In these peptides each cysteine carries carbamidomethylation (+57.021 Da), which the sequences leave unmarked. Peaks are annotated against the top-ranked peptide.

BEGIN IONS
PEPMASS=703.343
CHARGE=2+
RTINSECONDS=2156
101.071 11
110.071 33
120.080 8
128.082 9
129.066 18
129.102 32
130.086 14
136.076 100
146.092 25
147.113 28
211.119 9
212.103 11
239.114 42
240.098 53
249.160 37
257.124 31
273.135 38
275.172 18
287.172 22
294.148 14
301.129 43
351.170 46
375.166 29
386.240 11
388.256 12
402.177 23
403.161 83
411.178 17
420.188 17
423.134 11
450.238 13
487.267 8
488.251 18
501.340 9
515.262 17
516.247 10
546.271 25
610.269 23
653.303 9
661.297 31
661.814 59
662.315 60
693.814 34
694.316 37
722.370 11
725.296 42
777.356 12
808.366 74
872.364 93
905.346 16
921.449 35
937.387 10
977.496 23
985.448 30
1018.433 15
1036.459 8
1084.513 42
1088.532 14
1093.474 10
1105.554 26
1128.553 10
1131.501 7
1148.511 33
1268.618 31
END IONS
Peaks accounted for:
y1	147.113
y3	275.172
y4	388.256
y5	501.340
y9	977.496
y10	1105.554
y11	1268.618
b2	301.129
b7	905.346
b8	1018.433
y1-H2O	129.102
y1-NH3	130.086
y10-NH3	1088.532
b3-H2O	411.178
a2	273.135
immonium Q	101.071
immonium H	110.071
immonium Y	136.076
Possible peptides:
1) HYQTMEDLLGAK [99%]
Calculated mass: 1404.6708 Da; Explained intensity: 28%; Backbone bonds with an ion: 7 of 11; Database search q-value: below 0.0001; Residues the ladder does not order: T4-D7, G10-A11
Probably mixed in: QQYIFDCVGM(ox)K, 2+, precursor 702.82. Ions: b2 257.124, y2 294.148, y3 351.170, b3 420.188, y4 450.238, y5 610.269, y6 725.296, y7 872.364, y8 985.448, y9 1148.511

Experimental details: The sample was sourced from Prevotella intermedia ATCC 25611 = DSM 20706. Recorded for this sample: strain: ATCC 25611. Enzyme used for proteolysis: trypsin. The mass spectrometer used for acquisition was Orbitrap Fusion Lumos.